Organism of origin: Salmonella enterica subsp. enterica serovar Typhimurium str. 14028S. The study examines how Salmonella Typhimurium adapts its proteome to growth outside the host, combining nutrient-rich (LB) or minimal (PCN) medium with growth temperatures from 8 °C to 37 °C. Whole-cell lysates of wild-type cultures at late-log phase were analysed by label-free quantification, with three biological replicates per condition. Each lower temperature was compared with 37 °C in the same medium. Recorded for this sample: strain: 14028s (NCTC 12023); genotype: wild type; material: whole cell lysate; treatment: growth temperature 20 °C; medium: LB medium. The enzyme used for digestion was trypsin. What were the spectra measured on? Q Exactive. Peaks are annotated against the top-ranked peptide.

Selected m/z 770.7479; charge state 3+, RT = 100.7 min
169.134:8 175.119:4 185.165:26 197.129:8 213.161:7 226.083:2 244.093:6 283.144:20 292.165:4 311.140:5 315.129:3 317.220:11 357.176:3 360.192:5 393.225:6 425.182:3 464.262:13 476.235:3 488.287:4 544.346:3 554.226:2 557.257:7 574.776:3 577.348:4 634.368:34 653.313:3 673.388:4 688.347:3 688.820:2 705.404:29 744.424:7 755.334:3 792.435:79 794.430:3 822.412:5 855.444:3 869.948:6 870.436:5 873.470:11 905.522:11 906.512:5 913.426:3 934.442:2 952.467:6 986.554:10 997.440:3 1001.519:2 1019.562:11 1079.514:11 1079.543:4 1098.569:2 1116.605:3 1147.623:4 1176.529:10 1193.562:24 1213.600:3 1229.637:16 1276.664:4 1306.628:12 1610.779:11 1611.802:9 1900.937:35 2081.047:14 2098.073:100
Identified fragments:
175.119 → y1 +R
393.225 → y3 +AF
464.262 → y4 +A
577.348 → y5 +I
634.368 → y6 +G
705.404 → y7 +A
792.435 → y8 +S
905.522 → y9 +L
1019.562 → y10 +N
1147.623 → y11 +Q
1276.664 → y12 +E
1610.779 → y15 +GNY
869.948 → y16++ +K
2098.073 → y19 +PVY
213.161 → b2 +IV
2081.047 → y19-NH3
185.165 → a2
169.134 → internal VP-CO
197.129 → internal VP
292.165 → internal YK
360.192 → internal PVY
488.287 → internal PVYK
Candidates:
* IVPVYKGNYEQNLSAGIAAFR [99%]
Calculated monoisotopic mass: 2309.2168 Da
Error: +2.2 ppm
Bonds covered: 14 of 20
Neutral mass: 2309.222 Da
Further peaks fit a co-eluting peptide: YFNELEAENIKGL, charge 2, m/z 770.39; its peaks: b2 311.140, y3 317.220, b3 425.182, y5 544.346, b4 554.226, y6 673.388, y7 744.424, y8 873.470, y9 986.554, y11 1229.637